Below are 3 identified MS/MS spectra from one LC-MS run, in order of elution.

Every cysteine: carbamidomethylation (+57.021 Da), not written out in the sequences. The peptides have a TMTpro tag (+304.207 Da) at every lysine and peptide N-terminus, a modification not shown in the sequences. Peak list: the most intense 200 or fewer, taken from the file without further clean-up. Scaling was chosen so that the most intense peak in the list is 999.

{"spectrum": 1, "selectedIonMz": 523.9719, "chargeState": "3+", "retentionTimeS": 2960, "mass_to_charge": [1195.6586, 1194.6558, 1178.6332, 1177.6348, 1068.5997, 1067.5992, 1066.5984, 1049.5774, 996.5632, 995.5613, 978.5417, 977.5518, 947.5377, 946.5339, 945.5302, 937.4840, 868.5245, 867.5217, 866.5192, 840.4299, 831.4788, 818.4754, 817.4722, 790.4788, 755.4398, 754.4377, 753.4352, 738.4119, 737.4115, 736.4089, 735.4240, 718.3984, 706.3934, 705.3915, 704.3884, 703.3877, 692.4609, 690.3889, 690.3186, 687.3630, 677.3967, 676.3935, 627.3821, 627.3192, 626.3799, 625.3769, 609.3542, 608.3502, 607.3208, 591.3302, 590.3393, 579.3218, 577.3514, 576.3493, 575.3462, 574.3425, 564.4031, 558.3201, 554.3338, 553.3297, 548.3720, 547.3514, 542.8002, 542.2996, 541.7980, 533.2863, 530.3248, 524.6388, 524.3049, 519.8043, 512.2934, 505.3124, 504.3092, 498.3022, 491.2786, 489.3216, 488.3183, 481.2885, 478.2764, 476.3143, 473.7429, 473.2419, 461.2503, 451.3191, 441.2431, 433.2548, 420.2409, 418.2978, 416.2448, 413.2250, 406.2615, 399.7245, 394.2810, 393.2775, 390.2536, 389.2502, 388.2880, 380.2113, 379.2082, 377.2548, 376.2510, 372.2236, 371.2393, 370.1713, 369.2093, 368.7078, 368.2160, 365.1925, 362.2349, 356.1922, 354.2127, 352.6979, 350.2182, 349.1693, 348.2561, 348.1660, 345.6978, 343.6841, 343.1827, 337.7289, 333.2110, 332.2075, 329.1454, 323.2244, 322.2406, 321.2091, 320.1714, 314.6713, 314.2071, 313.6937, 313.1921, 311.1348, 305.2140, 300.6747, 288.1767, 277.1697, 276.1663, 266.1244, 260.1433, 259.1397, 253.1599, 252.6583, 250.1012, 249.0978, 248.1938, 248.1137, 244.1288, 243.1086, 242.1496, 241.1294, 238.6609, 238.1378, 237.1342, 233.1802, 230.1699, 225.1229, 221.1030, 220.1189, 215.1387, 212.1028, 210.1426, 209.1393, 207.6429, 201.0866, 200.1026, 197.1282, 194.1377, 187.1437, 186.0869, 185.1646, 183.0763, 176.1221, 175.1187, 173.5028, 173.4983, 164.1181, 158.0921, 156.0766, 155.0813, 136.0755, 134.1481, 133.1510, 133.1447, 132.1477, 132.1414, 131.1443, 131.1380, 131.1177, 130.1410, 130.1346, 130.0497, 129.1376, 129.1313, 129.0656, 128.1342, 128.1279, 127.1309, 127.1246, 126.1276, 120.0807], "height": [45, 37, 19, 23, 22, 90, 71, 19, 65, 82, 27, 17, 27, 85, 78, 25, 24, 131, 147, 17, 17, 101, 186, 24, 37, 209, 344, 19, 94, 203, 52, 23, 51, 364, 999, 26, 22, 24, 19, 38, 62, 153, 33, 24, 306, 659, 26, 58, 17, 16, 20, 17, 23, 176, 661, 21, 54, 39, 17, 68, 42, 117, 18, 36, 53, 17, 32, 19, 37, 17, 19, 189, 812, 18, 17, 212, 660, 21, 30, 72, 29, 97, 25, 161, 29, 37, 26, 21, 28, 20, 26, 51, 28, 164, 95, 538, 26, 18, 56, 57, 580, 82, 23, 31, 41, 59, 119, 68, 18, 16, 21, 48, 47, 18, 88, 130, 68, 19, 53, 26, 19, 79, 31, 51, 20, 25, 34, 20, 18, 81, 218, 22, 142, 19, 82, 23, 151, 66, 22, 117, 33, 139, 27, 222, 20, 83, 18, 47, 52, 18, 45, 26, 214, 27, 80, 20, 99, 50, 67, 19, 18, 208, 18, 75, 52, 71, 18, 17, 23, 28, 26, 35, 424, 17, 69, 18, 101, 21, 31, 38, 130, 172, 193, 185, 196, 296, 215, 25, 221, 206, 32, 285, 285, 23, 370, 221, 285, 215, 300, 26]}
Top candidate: AQAEIQHVLTR
Match confidence: near certain, 99%
Intensity explained: 82%
Protein's organism: Rattus norvegicus
Peak labels: 175.12 (y1+), 276.17 (y2+), 389.25 (y3+), 488.32 (y4+), 625.38 (y5+), 313.19 (y5++), 753.44 (y6+), 866.52 (y7+), 995.56 (y8+), 1066.60 (y9+), 1194.66 (y10+), 376.25 (b1+), 504.31 (b2+), 575.35 (b3+), 704.39 (b4+), 817.47 (b5+), 945.53 (b6+), 541.80 (b7++), 591.33 (b8++), 158.09 (y1-NH3+), 259.14 (y2-NH3+), 371.24 (y3-H2O+), 372.22 (y3-NH3+), 608.35 (y5-NH3+), 735.42 (y6-H2O+), 736.41 (y6-NH3+), 368.22 (y6-H2O++), 368.71 (y6-NH3++), 977.55 (y8-H2O+), 978.54 (y8-NH3+), 1049.58 (y9-NH3+), 1177.63 (y10-NH3+), 558.32 (b3-NH3+), 687.36 (b4-NH3+), 533.29 (b7-NH3++), 348.26 (a1+), 476.31 (a2+), 547.35 (a3+), 676.39 (a4+), 183.08 (int AE-H2O), 187.14 (int LT-CO), 197.13 (int LT-H2O), 200.10 (int QA), 201.09 (int AE), 209.14 (int HV-CO), 215.14 (int LT), 237.13 (int HV), 242.15 (int IQ), 266.12 (int QH), 311.13 (int QAE-H2O), 314.21 (int VLT), 329.15 (int QAE), 350.22 (int HVL), 365.19 (int QHV), 379.21 (int IQH), 478.28 (int IQHV), 305.21 (whole tag), 126.13 (reporter ion), 127.12 (reporter ion), 127.13 (reporter ion), 128.13 (reporter ion), 128.13 (reporter ion), 129.13 (reporter ion), 129.14 (reporter ion), 130.13 (reporter ion), 130.14 (reporter ion), 131.14 (reporter ion), 131.14 (reporter ion), 132.14 (reporter ion), 132.15 (reporter ion), 133.14 (reporter ion), 133.15 (reporter ion), 134.15 (reporter ion), 176.12 (y1+ iso1), 210.14 (int HV-CO iso1), 238.14 (int HV iso1), 260.14 (y2-NH3+ iso1), 277.17 (y2+ iso1), 313.69 (y5++ iso1), 369.21 (y6-NH3++ iso1), 377.25 (b1+ iso1), 380.21 (int IQH iso1), 390.25 (y3+ iso1), 489.32 (y4+ iso1), 505.31 (b2+ iso1), 542.30 (b7++ iso1), 542.80 (b7++ iso2), 576.35 (b3+ iso1), 577.35 (b3+ iso2), 609.35 (y5-NH3+ iso1), 626.38 (y5+ iso1), 627.38 (y5+ iso2), 677.40 (a4+ iso1), 705.39 (b4+ iso1), 706.39 (b4+ iso2), 737.41 (y6-NH3+ iso1), 738.41 (y6-NH3+ iso2), 754.44 (y6+ iso1), 755.44 (y6+ iso2), 818.48 (b5+ iso1), 867.52 (y7+ iso1), 868.52 (y7+ iso2), 946.53 (b6+ iso1), 947.54 (b6+ iso2), 996.56 (y8+ iso1), 1067.60 (y9+ iso1), 1068.60 (y9+ iso2), 1178.63 (y10-NH3+ iso1), 1195.66 (y10+ iso1)

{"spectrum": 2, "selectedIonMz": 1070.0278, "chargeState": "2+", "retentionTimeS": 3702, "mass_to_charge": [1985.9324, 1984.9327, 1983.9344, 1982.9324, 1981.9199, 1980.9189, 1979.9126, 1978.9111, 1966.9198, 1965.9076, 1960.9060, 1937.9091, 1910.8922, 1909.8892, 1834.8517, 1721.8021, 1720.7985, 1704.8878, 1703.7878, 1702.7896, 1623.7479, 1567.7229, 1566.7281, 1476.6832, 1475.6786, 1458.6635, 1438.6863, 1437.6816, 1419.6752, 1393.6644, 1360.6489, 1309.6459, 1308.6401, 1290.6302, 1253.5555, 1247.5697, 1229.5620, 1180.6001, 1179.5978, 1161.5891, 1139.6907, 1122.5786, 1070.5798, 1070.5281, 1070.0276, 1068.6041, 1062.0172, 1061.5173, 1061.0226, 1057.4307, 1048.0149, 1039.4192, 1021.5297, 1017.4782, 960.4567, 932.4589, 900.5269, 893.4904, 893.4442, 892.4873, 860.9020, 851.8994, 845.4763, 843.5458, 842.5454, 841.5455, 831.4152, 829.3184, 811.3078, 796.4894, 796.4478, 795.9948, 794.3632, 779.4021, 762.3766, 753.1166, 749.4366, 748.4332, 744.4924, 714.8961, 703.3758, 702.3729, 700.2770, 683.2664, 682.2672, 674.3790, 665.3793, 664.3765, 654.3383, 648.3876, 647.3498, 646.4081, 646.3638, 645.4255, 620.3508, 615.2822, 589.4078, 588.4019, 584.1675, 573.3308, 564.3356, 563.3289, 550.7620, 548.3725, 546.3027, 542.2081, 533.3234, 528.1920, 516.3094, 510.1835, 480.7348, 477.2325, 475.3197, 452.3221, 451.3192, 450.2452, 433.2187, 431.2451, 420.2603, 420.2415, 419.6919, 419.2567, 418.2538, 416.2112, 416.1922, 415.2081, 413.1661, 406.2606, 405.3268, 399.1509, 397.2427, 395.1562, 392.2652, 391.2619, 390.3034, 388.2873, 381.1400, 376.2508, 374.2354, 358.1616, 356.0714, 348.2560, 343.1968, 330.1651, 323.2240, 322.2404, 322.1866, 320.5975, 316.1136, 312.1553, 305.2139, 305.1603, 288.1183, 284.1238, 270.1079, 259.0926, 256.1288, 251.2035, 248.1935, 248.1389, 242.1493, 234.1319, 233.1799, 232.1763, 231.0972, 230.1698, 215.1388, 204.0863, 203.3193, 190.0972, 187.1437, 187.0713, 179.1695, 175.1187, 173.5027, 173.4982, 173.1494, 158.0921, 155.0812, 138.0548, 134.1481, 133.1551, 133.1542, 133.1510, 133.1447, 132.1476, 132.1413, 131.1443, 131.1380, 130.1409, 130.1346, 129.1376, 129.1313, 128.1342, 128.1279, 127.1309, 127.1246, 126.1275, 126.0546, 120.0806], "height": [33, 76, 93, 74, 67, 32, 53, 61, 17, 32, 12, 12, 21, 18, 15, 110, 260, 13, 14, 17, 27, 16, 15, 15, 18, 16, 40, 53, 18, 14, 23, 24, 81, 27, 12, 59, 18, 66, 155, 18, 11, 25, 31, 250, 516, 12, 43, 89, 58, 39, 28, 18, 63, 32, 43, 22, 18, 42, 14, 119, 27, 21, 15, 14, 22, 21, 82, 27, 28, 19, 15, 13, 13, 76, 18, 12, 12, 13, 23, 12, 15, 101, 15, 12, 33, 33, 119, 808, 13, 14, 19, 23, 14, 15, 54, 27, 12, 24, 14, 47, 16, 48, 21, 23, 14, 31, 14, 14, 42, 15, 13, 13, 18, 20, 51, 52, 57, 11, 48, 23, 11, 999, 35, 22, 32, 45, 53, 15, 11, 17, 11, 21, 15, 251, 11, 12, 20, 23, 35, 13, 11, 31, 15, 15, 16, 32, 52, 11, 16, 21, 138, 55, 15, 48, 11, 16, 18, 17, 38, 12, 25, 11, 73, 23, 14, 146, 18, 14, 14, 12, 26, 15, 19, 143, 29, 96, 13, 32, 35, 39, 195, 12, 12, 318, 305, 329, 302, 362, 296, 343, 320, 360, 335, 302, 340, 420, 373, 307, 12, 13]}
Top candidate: NPGEEEGTEIDTLQFR
Match confidence: near certain, 99%
Intensity explained: 81%
Peak labels: 175.12 (y1+), 322.19 (y2+), 450.25 (y3+), 563.33 (y4+), 664.38 (y5+), 779.40 (y6+), 892.49 (y7+), 1021.53 (y8+), 1122.58 (y9+), 1179.60 (y10+), 1308.64 (y11+), 1437.68 (y12+), 1566.73 (y13+), 1623.75 (y14+), 1720.80 (y15+), 860.90 (y15++), 419.26 (b1+), 516.31 (b2+), 573.33 (b3+), 702.37 (b4+), 831.42 (b5+), 960.46 (b6+), 1017.48 (b7+), 1247.57 (b9+), 1360.65 (b10+), 1475.68 (b11+), 158.09 (y1-NH3+), 305.16 (y2-NH3+), 433.22 (y3-NH3+), 546.30 (y4-NH3+), 646.36 (y5-H2O+), 647.35 (y5-NH3+), 762.38 (y6-NH3+), 1161.59 (y10-H2O+), 1290.63 (y11-H2O+), 1419.68 (y12-H2O+), 1702.79 (y15-H2O+), 851.90 (y15-H2O++), 1229.56 (b9-H2O+), 1458.66 (b11-NH3+), 391.26 (a1+), 674.38 (a4+), 932.46 (a6+), 1061.02 (p-H2O++), 1061.52 (p-NH3++), 1070.03 (p++), 155.08 (int PG), 187.07 (int GE), 187.14 (int TL-CO), 215.14 (int TL), 231.10 (int TE), 242.15 (int LQ), 259.09 (int EE), 270.11 (int EGT-H2O), 284.12 (int PGE), 288.12 (int EGT), 312.16 (int IDT-H2O), 316.11 (int GEE), 330.17 (int IDT), 343.20 (int TLQ), 358.16 (int EID), 413.17 (int PGEE), 542.21 (int PGEEE), 120.08 (imm F), 305.21 (whole tag), 126.13 (reporter ion), 127.12 (reporter ion), 127.13 (reporter ion), 128.13 (reporter ion), 128.13 (reporter ion), 129.13 (reporter ion), 129.14 (reporter ion), 130.13 (reporter ion), 130.14 (reporter ion), 131.14 (reporter ion), 131.14 (reporter ion), 132.14 (reporter ion), 132.15 (reporter ion), 133.14 (reporter ion), 133.15 (reporter ion), 133.15 (reporter ion), 133.16 (reporter ion), 134.15 (reporter ion), 392.27 (a1+ iso1), 420.26 (b1+ iso1), 564.34 (y4+ iso1), 665.38 (y5+ iso1), 703.38 (b4+ iso1), 893.49 (y7+ iso1), 1062.02 (p-NH3++ iso1), 1070.53 (p++ iso1), 1180.60 (y10+ iso1), 1309.65 (y11+ iso1), 1438.69 (y12+ iso1), 1476.68 (b11+ iso1), 1567.72 (y13+ iso1), 1703.79 (y15-H2O+ iso1), 1721.80 (y15+ iso1)

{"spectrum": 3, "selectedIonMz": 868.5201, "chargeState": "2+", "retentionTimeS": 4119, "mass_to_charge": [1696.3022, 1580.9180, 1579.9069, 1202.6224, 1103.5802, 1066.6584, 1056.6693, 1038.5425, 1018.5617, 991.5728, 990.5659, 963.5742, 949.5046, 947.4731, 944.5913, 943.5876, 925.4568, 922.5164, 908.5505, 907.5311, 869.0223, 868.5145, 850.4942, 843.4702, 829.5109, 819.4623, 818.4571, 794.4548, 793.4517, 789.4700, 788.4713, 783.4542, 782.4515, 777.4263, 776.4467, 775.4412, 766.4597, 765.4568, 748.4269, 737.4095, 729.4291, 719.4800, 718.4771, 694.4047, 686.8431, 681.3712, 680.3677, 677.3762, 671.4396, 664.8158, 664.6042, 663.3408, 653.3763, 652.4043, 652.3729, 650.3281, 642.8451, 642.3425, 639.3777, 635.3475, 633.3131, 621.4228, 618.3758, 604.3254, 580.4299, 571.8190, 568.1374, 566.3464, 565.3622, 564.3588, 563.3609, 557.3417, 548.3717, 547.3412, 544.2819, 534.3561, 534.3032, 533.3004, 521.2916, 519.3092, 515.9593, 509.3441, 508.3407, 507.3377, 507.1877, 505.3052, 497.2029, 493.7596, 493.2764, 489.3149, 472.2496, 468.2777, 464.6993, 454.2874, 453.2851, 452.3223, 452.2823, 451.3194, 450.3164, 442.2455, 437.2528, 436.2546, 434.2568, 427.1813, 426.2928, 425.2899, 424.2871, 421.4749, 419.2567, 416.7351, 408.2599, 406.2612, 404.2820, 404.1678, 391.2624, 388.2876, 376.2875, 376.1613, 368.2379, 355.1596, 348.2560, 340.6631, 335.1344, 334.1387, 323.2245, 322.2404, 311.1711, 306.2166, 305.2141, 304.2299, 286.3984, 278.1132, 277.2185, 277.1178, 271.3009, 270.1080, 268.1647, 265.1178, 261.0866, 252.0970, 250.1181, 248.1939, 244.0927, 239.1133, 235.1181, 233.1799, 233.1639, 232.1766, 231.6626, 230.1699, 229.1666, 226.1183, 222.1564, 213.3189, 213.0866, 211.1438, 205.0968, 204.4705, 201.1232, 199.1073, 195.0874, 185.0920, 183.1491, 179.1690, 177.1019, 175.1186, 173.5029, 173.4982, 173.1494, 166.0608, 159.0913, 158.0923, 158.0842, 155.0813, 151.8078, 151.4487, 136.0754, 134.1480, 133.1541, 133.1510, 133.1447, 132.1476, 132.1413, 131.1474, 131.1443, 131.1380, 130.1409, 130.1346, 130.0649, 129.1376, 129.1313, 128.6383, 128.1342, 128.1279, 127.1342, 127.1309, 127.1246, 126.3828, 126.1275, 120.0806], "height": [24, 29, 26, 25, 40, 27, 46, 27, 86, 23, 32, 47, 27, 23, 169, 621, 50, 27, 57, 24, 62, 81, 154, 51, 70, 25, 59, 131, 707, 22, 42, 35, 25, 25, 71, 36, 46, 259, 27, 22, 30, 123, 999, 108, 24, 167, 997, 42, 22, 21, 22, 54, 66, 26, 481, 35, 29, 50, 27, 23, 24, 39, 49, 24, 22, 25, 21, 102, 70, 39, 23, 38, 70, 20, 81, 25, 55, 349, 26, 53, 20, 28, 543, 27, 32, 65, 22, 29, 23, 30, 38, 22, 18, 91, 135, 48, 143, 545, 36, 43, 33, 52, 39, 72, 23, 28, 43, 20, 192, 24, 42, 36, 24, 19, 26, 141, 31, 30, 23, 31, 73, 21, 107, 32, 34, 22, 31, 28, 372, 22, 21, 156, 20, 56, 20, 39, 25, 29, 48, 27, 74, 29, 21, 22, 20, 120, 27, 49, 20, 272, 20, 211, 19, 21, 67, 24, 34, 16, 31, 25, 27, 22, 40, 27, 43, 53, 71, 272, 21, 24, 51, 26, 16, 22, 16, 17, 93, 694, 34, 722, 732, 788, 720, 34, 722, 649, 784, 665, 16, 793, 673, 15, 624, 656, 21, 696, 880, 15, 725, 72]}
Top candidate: NNFIPQPIGK
Match confidence: near certain, 99%
Intensity explained: 76%
Peak labels: 451.32 (y1+), 508.34 (y2+), 621.42 (y3+), 718.48 (y4+), 943.59 (y6+), 1056.67 (y7+), 419.26 (b1+), 533.30 (b2+), 680.37 (b3+), 793.45 (b4+), 1018.56 (b6+), 829.51 (y5-NH3+), 663.34 (b3-NH3+), 775.44 (b4-H2O+), 391.26 (a1+), 505.31 (a2+), 652.37 (a3+), 765.46 (a4+), 990.57 (a6+), 868.51 (p++), 183.15 (int IP-CO), 211.14 (int IP), 226.12 (int PQ), 268.16 (int PIG), 436.25 (int IPQP), 493.28 (int PQPIG), 120.08 (imm F), 305.21 (whole tag), 126.13 (reporter ion), 127.12 (reporter ion), 127.13 (reporter ion), 127.13 (reporter ion), 128.13 (reporter ion), 128.13 (reporter ion), 129.13 (reporter ion), 129.14 (reporter ion), 130.13 (reporter ion), 130.14 (reporter ion), 131.14 (reporter ion), 131.14 (reporter ion), 131.15 (reporter ion), 132.14 (reporter ion), 132.15 (reporter ion), 133.14 (reporter ion), 133.15 (reporter ion), 133.15 (reporter ion), 134.15 (reporter ion), 306.22 (whole tag iso1), 452.32 (y1+ iso1), 509.34 (y2+ iso1), 534.30 (b2+ iso1), 653.38 (a3+ iso1), 681.37 (b3+ iso1), 719.48 (y4+ iso1), 766.46 (a4+ iso1), 794.45 (b4+ iso1), 869.02 (p++ iso1), 944.59 (y6+ iso1), 991.57 (a6+ iso1)

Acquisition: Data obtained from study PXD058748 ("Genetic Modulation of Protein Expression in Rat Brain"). The origin of the sample is Rattus norvegicus. Recorded for this sample: material: whole brain. Enzyme: trypsin. For these measurements the instrument was Orbitrap Fusion and fragmentation was done by HCD.